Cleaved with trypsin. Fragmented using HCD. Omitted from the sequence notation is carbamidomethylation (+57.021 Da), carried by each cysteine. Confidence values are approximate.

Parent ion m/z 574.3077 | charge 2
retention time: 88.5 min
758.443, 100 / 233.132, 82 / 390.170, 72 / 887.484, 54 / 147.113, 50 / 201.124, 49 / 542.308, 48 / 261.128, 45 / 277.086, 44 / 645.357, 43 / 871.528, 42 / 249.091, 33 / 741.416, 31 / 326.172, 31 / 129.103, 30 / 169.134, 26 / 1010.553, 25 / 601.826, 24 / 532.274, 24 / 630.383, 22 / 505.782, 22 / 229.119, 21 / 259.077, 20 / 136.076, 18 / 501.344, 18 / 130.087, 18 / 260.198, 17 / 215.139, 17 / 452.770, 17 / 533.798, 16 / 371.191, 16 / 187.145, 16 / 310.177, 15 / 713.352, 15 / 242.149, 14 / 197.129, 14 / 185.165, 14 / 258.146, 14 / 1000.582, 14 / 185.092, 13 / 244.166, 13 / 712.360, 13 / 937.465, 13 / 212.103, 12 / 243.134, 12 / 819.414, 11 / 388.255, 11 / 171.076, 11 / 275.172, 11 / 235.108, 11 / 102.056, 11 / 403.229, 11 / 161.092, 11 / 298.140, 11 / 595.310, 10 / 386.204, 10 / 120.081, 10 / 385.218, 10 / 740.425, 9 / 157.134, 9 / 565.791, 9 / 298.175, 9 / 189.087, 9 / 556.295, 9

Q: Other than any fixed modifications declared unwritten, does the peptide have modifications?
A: Yes. Present: oxidation on M1.

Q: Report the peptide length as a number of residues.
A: Peptide length = 9 residues.

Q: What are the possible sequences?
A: M[Oxidation]LEILEQQK, high

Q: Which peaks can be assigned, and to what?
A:
mz,ion
102.056,imm(E)
129.103,y1-H2O
130.087,y1-NH3
147.113,y1
197.129,b2-CH4SO
215.139,internal LE-CO
233.132,a2
243.134,internal LE
258.146,y2-NH3
261.128,b2
275.172,y2
326.172,b3-CH4SO
371.191,internal LEQ
385.218,y3-H2O
386.204,y3-NH3
390.170,b3
403.229,y3
532.274,y4
542.308,precursor-CH4SO++
565.791,precursor-NH3++
645.357,y5
740.425,y6-H2O
741.416,y6-NH3
758.443,y6
887.484,y7
Probable co-eluting peptide: M[Oxidation]EIQEIQLK, 2+, precursor 574.31. Ions: y2 260.198, b2 277.086, y3 388.255, y4 501.344, y5 630.383, y7 871.528